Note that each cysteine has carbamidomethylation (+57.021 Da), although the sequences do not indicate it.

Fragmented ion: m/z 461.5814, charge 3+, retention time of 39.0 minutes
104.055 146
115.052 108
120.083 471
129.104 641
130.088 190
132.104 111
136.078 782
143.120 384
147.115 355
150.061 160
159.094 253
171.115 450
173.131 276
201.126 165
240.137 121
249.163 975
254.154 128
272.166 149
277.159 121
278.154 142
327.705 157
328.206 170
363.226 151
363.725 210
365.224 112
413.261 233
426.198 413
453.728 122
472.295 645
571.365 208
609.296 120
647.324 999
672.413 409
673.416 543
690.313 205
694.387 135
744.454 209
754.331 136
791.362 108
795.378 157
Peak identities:
y1 +K: 147.115
y1-NH3: 130.088
b2-H2O: 240.137
b5-H2O(2+): 278.154
immonium M: 104.055
immonium F: 120.083
Peptide call: EKLAMFCDIKK, probability 55%

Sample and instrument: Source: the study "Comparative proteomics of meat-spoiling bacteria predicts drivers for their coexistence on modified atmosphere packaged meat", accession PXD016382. Sample details: material: bacterial cells; medium: meat simulation medium; time: exponential growth phase. The proteins had been digested by trypsin. Mass spectrometer Q Exactive HF-X, fragmentation HCD.